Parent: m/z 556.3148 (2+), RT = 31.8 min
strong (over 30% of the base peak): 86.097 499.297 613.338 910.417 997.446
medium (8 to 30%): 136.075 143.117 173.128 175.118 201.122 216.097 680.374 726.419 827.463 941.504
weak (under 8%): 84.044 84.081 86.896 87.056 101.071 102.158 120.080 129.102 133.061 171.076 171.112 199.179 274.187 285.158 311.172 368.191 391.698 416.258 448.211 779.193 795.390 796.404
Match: GINTLNPQVR (prob. 0.99)
Mods: none
Chemical formula: C47H82N16O15
Monoisotopic mass: 1110.6146 Da
Intensity explained: 59%
Residues the ladder does not order: G1-I2, P7-Q8
Fragment ions: Q-NH3 immonium 84.044, L/I immonium 86.097, N immonium 87.056, Q immonium 101.071, a2 143.117, b2 171.112, y1 175.118, int(NT) 216.097, y2 274.187, b3 285.158, b4-H2O 368.191, b5 499.297, b6 613.338, y6 726.419, y7 827.463, y8 941.504

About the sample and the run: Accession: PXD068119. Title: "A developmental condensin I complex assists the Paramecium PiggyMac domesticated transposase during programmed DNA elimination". The sample was taken from Paramecium tetraurelia. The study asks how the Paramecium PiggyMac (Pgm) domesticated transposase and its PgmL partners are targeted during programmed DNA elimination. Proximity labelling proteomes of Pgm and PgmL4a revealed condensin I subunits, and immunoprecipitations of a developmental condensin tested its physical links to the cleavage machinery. Proximity-labelled proteins separated in gel; plugs destained, reduced (DTT), alkylated (IAA), trypsin digested, ZipTip desalted; nano-LC C18 98-min gradient on Q Exactive Plus, positive mode, Top20 HCD DDA. The peptides come from proteins digested with trypsin.